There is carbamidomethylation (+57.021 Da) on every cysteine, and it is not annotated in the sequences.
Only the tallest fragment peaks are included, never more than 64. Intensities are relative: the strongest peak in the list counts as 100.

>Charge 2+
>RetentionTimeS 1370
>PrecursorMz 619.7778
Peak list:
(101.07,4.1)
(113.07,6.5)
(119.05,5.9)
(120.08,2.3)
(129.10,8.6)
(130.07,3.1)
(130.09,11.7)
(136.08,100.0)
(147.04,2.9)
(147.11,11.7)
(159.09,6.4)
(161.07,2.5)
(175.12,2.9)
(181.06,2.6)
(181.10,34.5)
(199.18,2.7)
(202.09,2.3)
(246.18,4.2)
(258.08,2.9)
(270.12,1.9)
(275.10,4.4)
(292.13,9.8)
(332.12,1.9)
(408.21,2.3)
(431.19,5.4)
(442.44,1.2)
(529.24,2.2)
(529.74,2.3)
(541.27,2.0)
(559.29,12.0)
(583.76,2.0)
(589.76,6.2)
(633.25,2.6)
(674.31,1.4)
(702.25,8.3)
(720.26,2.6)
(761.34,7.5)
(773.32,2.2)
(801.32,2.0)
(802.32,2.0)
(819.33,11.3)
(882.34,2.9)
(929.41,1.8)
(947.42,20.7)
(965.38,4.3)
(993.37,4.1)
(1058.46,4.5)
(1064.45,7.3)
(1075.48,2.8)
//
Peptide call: YQWSDYQVK with a sodium ion in place of a proton (+21.982 Da) (unlocalised)
Estimated confidence: 0.90
Measured neutral mass: 1237.541 Da
Assignments: imm. Q = 101.07 | y1-H2O = 129.10 | y1-NH3 = 130.09 | imm. Y = 136.08 | y1 = 147.11 | imm. W = 159.09 | y2 = 246.18 | b2-NH3 = 275.10 | b2 = 292.13 | y8-H2O^2+ = 529.24 | y8-NH3^2+ = 529.74 | y5 = 674.31 | b5 = 702.25 | y6 = 761.34 | y7-H2O = 929.41 | y7 = 947.42 | a7 = 965.38 | b7 = 993.37 | y8-NH3 = 1058.46 | y8 = 1075.48

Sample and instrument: Digested with trypsin. Note that the instrument was Q Exactive.